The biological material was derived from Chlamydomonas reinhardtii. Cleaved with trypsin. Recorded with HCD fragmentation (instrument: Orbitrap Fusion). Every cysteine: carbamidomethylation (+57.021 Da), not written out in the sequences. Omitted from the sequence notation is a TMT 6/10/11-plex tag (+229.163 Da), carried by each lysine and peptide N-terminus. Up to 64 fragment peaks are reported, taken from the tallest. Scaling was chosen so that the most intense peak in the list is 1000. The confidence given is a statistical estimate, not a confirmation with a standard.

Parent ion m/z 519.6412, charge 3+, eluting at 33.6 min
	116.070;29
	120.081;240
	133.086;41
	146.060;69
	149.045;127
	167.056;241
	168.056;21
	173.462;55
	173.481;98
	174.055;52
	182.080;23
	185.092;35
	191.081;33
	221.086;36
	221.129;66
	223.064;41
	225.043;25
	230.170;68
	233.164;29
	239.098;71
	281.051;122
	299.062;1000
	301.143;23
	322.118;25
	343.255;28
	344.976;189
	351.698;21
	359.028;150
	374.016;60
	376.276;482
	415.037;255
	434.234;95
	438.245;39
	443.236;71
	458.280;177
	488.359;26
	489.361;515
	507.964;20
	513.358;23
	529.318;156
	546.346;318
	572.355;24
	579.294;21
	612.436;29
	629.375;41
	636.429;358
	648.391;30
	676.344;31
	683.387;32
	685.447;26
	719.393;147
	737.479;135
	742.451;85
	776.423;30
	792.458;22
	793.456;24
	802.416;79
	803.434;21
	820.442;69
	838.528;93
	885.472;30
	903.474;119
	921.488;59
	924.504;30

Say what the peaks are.
376.276 is y1, 489.361 is y2, 636.429 is y3, 737.479 is y4, 838.528 is y5, 343.255 is b1, 458.280 is b2, 529.318 is b3, 719.393 is b4, 820.442 is b5, 921.488 is b6, 903.474 is b6-H2O, 120.081 is Imm-F, 230.170 is intact tag

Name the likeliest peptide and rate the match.
IDAW[Trp->Kynurenin]TTFLK (0.90)

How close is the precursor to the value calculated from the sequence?
We calculate m/z 519.6411, so the error is +0.1 ppm.

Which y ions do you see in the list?
y1, y2, y3, y4 and y5.